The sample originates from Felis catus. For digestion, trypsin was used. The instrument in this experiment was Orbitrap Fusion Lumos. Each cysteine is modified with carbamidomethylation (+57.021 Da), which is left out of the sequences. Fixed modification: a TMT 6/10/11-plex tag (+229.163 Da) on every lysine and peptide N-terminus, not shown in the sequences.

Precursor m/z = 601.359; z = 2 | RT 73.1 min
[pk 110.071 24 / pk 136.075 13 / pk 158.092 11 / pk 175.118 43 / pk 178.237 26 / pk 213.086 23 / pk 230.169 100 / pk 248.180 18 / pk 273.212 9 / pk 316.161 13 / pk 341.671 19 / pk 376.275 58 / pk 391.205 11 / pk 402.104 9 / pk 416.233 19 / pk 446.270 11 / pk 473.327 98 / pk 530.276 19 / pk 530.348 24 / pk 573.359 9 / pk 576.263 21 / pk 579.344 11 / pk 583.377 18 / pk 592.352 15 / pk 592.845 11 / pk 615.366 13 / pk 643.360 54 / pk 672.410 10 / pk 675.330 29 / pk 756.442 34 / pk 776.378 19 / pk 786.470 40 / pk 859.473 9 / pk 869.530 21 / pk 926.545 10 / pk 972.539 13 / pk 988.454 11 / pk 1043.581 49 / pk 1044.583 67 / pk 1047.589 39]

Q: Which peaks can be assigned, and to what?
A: 175.118 is y1, 446.270 is y4, 416.233 is b2, 530.276 is b3, 643.360 is b4, 756.442 is b5, 869.530 is b6, 926.545 is b7, 158.092 is y1-NH3, 316.161 is y3-NH3, 273.212 is a1, 615.366 is a4, 592.352 is p-H2O 2+, 592.845 is p-NH3 2+, 230.169 is intact tag

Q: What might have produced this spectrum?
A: ADNLILGTR
Certainty: 99%

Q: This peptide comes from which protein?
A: Inositol-3-phosphate synthase 1 (ISYNA1, A0ABI8ANK3), residues 310 to 318.

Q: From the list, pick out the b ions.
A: b2, b3, b4, b5, b6 and b7.

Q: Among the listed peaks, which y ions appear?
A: y1 and y4.